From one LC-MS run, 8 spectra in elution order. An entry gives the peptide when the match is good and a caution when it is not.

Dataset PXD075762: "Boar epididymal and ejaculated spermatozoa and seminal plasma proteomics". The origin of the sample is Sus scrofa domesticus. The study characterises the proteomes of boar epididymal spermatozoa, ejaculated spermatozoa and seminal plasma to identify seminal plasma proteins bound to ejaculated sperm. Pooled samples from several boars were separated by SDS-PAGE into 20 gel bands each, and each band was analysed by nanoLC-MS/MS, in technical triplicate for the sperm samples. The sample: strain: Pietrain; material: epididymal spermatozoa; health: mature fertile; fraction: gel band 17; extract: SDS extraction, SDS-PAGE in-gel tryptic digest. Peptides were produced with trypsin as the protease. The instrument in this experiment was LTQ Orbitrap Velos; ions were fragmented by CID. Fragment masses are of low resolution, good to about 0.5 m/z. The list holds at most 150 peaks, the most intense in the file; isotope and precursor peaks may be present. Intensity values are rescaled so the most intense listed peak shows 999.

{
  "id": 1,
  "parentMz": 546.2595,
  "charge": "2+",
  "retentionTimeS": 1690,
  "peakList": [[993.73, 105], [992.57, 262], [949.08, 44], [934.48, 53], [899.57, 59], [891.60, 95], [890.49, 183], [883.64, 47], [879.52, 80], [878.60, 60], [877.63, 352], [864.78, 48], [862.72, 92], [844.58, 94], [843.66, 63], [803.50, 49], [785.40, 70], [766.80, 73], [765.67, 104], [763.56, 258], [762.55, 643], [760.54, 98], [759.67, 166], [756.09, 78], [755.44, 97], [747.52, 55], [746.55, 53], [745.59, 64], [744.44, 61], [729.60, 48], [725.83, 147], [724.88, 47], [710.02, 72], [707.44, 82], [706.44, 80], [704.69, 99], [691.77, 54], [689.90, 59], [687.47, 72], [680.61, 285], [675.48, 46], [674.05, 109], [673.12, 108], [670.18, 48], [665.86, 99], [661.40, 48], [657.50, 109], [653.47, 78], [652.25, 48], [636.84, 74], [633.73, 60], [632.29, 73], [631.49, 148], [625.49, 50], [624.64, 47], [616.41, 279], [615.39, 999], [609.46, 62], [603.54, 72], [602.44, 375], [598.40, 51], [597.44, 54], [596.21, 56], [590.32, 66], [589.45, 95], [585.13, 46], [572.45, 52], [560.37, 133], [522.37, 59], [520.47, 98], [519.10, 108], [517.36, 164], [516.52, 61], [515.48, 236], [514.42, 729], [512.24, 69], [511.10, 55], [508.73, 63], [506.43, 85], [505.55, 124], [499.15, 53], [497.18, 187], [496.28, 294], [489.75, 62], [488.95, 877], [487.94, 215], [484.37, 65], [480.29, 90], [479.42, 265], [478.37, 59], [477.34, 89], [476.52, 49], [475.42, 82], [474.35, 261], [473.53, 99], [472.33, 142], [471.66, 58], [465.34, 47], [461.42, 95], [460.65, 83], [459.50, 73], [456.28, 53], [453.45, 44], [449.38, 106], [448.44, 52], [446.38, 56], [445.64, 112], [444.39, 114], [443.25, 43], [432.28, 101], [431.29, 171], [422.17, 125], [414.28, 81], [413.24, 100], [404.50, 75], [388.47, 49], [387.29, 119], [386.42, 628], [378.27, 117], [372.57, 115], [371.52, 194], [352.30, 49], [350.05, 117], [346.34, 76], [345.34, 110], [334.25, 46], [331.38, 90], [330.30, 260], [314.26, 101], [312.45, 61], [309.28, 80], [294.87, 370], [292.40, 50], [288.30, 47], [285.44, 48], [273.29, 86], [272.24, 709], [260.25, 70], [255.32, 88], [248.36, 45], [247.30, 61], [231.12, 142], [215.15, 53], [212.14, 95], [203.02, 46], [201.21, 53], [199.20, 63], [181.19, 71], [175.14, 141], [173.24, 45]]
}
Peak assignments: y1 at 175.14, b2 at 215.15, y2-NH3 at 255.32, y2 at 272.24, b3 at 330.30, y3 at 386.42, y3 M+1 at 387.29, b4 at 477.34, y4 at 514.42, y4 M+1 at 515.48, b5-H2O at 560.37, y5 at 615.39, y5 M+1 at 616.41, b6 at 706.44, y6 at 762.55, y6 M+1 at 763.56, b7-NH3 at 803.50, y7 at 877.63, y7 M+1 at 878.60, b8-H2O at 899.57, y8 at 992.57, y8 M+1 at 993.73
Hits:
  VN[Deamidated]DFTQNPR (confidence 98%)
Modifications: deamidation on N2; Monoisotopic mass: 1090.5043 Da; Backbone bonds with an ion: 8 of 8

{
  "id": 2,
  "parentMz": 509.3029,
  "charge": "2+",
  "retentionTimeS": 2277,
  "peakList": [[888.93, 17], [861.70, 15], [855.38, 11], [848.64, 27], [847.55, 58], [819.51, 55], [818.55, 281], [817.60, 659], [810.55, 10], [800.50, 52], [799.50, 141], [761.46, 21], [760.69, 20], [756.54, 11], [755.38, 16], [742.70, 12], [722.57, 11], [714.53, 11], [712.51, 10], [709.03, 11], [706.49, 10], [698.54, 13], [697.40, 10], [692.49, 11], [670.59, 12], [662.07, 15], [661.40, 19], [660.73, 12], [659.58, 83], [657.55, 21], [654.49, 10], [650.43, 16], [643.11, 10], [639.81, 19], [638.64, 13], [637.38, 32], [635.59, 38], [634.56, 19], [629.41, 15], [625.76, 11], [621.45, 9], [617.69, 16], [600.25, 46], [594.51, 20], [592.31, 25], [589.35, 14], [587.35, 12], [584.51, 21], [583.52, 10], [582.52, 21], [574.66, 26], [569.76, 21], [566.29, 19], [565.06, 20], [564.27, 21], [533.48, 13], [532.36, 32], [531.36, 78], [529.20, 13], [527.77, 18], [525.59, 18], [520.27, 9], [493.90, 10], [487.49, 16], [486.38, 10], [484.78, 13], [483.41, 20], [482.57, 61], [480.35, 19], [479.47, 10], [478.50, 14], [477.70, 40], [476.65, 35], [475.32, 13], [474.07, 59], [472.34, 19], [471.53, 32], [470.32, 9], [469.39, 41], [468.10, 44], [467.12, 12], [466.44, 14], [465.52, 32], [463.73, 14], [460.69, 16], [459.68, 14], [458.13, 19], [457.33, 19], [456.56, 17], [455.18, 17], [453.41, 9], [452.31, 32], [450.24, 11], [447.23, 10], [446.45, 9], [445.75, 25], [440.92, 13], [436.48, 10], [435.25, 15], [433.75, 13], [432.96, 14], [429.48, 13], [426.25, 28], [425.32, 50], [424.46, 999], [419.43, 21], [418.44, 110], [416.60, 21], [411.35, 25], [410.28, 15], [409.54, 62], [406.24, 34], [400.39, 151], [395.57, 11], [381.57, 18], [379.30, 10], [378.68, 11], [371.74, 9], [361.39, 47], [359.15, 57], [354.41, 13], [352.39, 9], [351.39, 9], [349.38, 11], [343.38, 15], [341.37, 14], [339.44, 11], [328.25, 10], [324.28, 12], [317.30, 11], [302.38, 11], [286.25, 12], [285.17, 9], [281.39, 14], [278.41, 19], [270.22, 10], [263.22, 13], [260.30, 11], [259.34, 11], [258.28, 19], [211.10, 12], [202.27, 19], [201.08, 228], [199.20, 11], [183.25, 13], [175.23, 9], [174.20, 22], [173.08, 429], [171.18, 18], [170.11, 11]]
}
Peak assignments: a2 at 173.08, b2 at 201.08, b4 at 359.15, y3 at 361.39, y4-H2O or y8-H2O++ at 400.39, y4 at 418.44, y4 M+1 at 419.43, b5-H2O at 469.39, b5-H2O M+1 at 470.32, y5 at 531.36, y5 M+1 at 532.36, b6-H2O at 582.52, b6-H2O M+1 at 583.52, b7 at 657.55, y6 at 659.58, y6 M+1 at 660.73, y8-H2O at 799.50, y8 at 817.60, y8 M+1 at 818.55
Hits:
  SIGTQIGTLK (confidence 99%)
Modifications: none; Monoisotopic mass: 1016.5866 Da; Backbone bonds with an ion: 5 of 9

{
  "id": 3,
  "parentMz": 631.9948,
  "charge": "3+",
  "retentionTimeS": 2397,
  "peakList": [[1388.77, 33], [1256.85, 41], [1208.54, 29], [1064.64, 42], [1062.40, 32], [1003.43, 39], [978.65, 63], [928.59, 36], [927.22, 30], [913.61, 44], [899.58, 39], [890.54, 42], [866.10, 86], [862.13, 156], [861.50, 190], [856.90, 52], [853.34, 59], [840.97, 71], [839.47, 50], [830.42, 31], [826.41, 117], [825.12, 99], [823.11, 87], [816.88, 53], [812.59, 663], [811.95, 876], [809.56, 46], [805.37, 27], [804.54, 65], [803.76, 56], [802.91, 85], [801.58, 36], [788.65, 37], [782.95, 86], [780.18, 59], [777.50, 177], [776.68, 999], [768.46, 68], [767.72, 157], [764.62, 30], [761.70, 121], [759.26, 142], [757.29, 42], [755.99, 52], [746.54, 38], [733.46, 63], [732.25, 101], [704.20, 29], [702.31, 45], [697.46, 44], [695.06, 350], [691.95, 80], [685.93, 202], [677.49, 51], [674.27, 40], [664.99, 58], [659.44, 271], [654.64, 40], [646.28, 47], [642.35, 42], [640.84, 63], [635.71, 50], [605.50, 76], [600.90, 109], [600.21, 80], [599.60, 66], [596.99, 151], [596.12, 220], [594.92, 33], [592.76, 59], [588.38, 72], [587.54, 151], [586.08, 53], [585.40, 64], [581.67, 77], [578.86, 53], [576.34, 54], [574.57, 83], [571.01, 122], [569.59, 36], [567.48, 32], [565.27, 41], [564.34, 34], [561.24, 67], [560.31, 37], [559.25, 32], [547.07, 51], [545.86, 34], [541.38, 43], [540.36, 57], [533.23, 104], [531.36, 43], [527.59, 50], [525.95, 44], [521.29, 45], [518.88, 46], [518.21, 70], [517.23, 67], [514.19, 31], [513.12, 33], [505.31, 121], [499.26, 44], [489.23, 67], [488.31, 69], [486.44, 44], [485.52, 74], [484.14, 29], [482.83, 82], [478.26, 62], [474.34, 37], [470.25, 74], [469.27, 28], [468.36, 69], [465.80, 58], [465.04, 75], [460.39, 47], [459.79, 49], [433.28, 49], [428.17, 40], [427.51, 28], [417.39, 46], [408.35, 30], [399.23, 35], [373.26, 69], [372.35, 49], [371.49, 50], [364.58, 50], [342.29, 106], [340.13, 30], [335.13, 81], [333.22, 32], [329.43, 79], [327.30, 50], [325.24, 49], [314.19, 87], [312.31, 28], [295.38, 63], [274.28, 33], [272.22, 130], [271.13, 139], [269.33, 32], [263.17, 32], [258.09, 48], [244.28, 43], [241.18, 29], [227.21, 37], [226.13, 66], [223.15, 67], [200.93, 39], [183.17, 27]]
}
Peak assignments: b3 at 271.13, a4 at 314.19, b4 at 342.29, y4 at 460.39, b5 at 505.31, b6 at 576.34, b13-H2O++ at 587.54, y13++ or b7-H2O at 659.44, b7 at 677.49, y14-H2O++ at 685.93, y14++ at 695.06, y15-H2O++ at 767.72, y15++ at 776.68, b16++ at 782.95, y7 at 801.58, y16++ at 811.95, y17++ at 861.50, y14 at 1388.77
Hits:
  GNVAYATSTGGIVNKMPGR at M+1 (confidence 99%)
Modifications: none; Monoisotopic mass: 1891.9574 Da; Backbone bonds with an ion: 9 of 18

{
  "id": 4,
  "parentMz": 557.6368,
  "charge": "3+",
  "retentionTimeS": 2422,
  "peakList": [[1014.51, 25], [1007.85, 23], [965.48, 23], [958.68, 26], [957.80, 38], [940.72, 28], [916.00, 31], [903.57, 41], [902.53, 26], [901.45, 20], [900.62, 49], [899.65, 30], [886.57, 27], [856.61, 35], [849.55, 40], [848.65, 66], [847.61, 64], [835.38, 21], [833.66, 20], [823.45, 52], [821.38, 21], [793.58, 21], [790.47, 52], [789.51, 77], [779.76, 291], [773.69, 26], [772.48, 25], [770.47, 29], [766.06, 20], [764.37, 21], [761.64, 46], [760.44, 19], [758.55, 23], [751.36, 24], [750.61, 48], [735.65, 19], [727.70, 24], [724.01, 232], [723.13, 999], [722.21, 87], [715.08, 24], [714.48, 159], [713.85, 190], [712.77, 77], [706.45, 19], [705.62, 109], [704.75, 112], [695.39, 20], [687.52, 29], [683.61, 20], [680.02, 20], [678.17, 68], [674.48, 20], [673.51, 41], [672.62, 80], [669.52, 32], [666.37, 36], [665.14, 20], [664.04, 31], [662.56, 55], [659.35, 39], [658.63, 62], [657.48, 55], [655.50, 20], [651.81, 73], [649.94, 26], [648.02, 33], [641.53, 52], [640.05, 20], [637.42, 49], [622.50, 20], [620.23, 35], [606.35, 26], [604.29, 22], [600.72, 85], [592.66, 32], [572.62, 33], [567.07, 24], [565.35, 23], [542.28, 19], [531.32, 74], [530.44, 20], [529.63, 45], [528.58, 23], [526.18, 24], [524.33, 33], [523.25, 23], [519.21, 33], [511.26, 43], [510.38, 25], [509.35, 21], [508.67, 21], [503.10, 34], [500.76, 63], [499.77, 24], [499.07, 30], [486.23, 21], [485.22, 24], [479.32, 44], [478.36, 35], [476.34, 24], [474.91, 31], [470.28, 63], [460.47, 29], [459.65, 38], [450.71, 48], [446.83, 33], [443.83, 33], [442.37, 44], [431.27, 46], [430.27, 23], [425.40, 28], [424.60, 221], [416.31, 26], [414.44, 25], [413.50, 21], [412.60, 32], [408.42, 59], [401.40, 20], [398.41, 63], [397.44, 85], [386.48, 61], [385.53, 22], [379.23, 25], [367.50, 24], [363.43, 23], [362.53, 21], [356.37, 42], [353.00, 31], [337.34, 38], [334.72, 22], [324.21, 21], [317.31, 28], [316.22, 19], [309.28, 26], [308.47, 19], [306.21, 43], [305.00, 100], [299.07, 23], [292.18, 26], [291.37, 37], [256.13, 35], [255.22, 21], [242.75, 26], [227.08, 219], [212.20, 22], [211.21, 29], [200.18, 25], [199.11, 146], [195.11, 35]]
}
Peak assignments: a2 at 199.11, b2 at 227.08, y3 at 317.31, y4 at 430.27, y11++ at 600.72, b13-H2O++ or b13-NH3++ at 704.75, b13++ or y13-H2O++ at 713.85, y13++ at 723.13, y7 at 772.48, y14++ at 779.76
Hits:
  LLEDKNGEVQN[Deamidated]LAVK (confidence 40%)
  LLEDKNGEVQ[Deamidated]NLAVK (confidence 25%)
  LLEDKN[Deamidated]GEVQNLAVK (confidence 25%)

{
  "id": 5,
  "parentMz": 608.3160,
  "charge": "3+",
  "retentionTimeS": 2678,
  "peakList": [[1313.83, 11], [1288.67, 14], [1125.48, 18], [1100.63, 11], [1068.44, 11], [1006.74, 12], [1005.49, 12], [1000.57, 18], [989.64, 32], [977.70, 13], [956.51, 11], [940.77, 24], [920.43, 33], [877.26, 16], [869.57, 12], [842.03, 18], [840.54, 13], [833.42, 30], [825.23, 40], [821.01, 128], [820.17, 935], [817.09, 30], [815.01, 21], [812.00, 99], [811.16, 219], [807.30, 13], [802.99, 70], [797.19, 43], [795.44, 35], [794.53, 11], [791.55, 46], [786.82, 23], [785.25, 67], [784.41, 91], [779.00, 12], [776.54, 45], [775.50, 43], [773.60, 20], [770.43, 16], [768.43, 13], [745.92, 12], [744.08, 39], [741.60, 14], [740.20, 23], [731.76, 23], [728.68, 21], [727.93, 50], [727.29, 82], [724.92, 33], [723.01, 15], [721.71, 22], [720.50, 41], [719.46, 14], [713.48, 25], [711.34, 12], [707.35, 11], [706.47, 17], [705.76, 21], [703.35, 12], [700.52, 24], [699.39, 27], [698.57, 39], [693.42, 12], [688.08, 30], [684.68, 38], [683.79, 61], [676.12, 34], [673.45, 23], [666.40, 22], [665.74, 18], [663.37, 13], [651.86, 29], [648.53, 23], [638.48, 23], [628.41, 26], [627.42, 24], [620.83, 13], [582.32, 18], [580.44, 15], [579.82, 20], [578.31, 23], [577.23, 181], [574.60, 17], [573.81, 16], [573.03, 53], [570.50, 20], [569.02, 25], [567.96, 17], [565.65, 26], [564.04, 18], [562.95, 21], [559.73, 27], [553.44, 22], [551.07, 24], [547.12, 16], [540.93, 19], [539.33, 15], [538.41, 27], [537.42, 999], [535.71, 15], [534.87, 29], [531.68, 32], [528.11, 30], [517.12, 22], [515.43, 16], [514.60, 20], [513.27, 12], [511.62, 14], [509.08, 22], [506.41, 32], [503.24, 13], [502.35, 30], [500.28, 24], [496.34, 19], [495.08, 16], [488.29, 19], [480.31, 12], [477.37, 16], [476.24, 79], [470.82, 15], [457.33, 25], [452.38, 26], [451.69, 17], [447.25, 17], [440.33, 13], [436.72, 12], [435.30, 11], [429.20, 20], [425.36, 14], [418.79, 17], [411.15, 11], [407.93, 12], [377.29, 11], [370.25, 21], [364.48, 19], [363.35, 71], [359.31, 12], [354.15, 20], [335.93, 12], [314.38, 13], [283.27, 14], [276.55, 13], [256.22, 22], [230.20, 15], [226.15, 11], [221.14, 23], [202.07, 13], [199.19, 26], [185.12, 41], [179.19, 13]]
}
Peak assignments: b2 at 185.12, b3 at 256.22, b4 at 370.25, b5 at 457.33, y4 at 476.24, y4 M+1 at 477.37, b9++ at 502.35, y5 at 577.23, y5 M+1 at 578.31, y10++ at 627.42, y11++ at 683.79, y12++ at 727.29, y13++ at 784.41, y14-H2O++ at 811.16, y14++ or y7 at 820.17
Hits:
  AIANSLKSW[Dioxidation]NETLSTR (confidence 85%)
Modifications: dioxidation on W9; Monoisotopic mass: 1821.9221 Da; Backbone bonds with an ion: 8 of 15

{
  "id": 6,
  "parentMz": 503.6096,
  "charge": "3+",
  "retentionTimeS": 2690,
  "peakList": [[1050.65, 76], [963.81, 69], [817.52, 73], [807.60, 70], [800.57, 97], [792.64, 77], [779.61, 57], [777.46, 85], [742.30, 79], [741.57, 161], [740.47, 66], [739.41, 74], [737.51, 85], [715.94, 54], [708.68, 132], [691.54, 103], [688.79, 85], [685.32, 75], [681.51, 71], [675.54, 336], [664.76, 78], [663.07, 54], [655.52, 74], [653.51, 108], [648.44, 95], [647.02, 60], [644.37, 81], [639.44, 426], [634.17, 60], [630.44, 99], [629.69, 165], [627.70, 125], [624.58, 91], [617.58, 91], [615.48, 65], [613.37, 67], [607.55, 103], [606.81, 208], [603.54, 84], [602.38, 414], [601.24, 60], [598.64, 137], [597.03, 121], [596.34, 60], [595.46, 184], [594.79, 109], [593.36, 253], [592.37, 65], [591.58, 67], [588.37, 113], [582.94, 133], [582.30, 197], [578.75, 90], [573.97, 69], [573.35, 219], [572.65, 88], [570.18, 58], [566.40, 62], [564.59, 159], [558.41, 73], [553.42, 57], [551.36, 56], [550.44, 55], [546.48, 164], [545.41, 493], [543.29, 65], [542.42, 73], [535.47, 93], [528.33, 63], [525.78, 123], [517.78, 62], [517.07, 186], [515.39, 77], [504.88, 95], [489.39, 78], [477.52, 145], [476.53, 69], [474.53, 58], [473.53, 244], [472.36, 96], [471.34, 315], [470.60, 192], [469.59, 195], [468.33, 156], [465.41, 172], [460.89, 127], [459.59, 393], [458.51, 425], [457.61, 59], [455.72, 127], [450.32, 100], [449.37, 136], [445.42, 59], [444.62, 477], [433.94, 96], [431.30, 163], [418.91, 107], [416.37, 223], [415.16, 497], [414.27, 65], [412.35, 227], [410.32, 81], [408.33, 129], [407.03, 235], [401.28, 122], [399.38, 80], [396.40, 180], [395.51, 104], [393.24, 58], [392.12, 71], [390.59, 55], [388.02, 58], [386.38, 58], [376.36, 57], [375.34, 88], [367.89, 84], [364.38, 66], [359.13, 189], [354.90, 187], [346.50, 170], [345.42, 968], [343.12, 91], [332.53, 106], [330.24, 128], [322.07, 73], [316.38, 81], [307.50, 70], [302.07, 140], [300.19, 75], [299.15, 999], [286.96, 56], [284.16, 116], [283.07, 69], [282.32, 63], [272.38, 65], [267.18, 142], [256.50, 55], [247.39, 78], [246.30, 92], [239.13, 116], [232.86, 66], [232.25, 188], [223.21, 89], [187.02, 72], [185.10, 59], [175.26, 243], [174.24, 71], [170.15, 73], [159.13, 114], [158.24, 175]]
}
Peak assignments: y1-NH3 at 158.24, y1 at 175.26, y2 at 232.25, y3 at 345.42, y4 at 458.51, b5 at 515.39, b10++ at 525.78, y5 at 545.41, y5 M+1 at 546.48, b6 at 602.38, b6 M+1 at 603.54, y12++ at 675.54, b7-H2O at 681.51, b8 at 800.57, b10 at 1050.65
Hits:
  TGKDLSPTYSILGR at M+1 (confidence 99%)
Modifications: none; Monoisotopic mass: 1506.8042 Da; Backbone bonds with an ion: 9 of 13

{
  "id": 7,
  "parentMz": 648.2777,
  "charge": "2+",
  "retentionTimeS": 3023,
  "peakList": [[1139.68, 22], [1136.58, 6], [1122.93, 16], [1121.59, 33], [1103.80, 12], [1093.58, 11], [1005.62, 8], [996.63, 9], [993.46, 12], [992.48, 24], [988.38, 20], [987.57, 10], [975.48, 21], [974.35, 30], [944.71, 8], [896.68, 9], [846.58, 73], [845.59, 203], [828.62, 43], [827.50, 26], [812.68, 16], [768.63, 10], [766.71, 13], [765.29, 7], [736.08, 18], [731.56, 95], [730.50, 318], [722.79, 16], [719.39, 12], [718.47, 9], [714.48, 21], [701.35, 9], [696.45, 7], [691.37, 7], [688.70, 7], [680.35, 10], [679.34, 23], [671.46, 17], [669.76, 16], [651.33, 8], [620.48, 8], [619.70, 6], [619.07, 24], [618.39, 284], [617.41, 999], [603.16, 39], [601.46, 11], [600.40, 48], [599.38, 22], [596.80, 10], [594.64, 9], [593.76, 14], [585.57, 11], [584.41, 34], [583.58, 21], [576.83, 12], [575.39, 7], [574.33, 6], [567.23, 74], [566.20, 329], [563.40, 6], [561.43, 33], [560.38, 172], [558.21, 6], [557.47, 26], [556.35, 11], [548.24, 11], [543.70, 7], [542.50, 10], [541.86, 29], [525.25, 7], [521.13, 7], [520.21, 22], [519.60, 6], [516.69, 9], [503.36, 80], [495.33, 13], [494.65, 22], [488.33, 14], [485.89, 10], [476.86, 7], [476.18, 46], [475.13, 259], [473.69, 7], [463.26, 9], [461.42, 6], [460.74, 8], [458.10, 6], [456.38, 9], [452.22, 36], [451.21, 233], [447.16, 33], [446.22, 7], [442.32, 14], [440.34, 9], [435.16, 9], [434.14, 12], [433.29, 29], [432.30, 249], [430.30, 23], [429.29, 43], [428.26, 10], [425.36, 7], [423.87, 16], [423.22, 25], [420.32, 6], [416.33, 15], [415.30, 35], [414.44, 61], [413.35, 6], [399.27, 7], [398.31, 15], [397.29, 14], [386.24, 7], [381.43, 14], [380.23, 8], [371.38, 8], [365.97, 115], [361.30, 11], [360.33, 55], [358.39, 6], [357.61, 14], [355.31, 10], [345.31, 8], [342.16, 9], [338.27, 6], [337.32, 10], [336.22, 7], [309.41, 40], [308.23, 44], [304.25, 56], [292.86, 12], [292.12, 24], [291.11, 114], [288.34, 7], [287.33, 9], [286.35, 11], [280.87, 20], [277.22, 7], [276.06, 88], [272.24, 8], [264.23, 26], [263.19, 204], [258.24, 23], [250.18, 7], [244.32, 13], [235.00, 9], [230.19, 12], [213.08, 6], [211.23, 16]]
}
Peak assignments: a2 at 263.19, b2 at 291.11, y2 at 304.25, y6++ at 365.97, a3 at 423.22, y3 at 432.30, b3 at 451.21, b3 M+1 at 452.22, y8++ at 503.36, y4 at 560.38, y4 M+1 at 561.43, b4 at 566.20, b4 M+1 at 567.23, y5-H2O at 599.38, y5-NH3 at 600.40, y5-NH3 M+1 at 601.46, y5 at 617.41, y5 M+1 at 618.39, b5 at 679.34, b5 M+1 at 680.35, y6 at 730.50, y6 M+1 at 731.56, y7-H2O at 827.50, y7 at 845.59, y7 M+1 at 846.58, b8 at 992.48, b8 M+1 at 993.46, b9 at 1121.59
Hits:
  C[Pyro-carbamidomethyl]FC[Carbamidomethyl]DLGKQER (confidence 90%)
Modifications: cyclised carbamidomethylation on C1 and carbamidomethylation on C3; Monoisotopic mass: 1294.5434 Da; Backbone bonds with an ion: 8 of 9

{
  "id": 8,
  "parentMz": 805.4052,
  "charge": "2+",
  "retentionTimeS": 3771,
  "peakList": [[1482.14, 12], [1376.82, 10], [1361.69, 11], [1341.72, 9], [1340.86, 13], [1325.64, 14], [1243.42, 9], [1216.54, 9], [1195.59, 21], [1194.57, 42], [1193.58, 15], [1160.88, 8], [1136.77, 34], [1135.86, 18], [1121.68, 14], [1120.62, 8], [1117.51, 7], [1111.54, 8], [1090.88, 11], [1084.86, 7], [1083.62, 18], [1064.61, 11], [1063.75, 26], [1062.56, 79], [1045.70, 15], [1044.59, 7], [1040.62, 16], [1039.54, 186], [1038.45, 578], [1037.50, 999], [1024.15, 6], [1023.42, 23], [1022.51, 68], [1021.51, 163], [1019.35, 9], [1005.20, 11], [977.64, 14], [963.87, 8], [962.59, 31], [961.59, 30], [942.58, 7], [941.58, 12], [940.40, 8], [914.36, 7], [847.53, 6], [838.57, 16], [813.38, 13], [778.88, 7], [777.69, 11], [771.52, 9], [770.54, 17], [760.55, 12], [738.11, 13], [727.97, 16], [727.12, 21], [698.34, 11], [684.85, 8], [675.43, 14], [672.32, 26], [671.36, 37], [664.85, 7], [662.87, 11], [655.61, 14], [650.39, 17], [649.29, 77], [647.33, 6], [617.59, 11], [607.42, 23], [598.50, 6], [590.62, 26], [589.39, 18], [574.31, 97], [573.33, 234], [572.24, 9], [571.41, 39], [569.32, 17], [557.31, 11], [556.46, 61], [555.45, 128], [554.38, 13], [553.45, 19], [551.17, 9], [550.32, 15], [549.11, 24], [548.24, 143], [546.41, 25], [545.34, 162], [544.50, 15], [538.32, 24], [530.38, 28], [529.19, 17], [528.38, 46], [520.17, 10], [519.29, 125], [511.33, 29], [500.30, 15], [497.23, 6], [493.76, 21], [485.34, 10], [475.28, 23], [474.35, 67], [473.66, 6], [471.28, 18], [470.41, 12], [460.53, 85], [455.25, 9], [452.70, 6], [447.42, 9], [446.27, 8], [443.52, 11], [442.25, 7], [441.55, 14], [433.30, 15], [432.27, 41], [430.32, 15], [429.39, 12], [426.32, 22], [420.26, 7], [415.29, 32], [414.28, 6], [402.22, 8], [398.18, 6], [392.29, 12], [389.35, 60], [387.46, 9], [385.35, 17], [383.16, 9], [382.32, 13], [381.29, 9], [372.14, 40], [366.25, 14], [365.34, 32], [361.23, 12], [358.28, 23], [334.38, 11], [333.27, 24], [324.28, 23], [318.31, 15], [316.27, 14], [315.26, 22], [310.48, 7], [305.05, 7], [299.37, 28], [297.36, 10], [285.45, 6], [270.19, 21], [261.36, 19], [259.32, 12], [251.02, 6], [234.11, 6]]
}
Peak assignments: b3 at 270.19, a4 at 389.35, b5 at 474.35, b5 M+1 at 475.28, y10++ at 519.29, a6 at 545.34, y5 at 548.24, y5 M+1 at 549.11, b6-H2O at 555.45, b6-H2O M+1 at 556.46, b6 at 573.33, b6 M+1 at 574.31, y6 at 649.29, y6 M+1 at 650.39, b10 at 961.59, y10 at 1037.50, y10 M+1 at 1038.45, b11 at 1062.56, b11 M+1 at 1063.75
Hits:
  GVLFGVP[Oxidation]GAFTPGC[Carbamidomethyl]SK (confidence 40%)